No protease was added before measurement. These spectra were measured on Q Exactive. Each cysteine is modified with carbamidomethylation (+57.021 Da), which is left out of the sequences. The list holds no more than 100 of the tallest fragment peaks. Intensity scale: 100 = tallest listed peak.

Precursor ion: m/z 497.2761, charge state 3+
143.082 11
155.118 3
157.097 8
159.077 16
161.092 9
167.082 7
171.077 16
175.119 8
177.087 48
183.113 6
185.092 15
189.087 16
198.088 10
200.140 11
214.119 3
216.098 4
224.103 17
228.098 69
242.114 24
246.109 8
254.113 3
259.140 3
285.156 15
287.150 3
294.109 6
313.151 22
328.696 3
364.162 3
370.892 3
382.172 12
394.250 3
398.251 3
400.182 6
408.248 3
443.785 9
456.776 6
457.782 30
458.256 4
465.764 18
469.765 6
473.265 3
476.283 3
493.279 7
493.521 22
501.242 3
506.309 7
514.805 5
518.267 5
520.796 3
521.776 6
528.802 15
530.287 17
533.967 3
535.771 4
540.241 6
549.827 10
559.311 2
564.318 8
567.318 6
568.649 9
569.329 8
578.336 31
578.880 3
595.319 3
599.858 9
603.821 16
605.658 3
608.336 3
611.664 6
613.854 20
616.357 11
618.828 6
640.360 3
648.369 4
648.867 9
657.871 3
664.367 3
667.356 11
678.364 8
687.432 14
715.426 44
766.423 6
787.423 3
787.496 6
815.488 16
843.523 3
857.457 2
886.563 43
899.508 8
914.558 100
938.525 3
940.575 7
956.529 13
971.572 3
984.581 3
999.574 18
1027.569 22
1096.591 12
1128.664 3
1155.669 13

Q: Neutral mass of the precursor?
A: The value is 1488.806 Da, the product of (m/z − 1.00728) and 3.

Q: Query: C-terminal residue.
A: Glycine, written G.

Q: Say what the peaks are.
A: y2-H2O at 159.077, y2 at 177.087, b2-NH3 at 183.113, int SGA-H2O at 198.088, b2 at 200.140, int SGA at 216.098, int PSG-H2O at 224.103, int PSG at 242.114, y3-H2O at 246.109, int PSGA at 313.151, b6-NH3²⁺ at 328.696, int RAAV at 398.251, int PSGAS at 400.182, b8²⁺ at 408.248, b9²⁺ at 457.782, b10²⁺ at 506.309, b11²⁺ at 549.827, b12-H2O²⁺ at 569.329, b12²⁺ at 578.336, b13²⁺ at 613.854, b14-H2O²⁺ at 648.369, a8 at 787.496, b8 at 815.488, a9 at 886.563, b9 at 914.558, b12 at 1155.669

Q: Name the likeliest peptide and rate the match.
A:
  AKGLFRAAVPSGASTG: 99%

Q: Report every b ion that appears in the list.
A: b2, b8, b9, b10, b11, b12 and b13.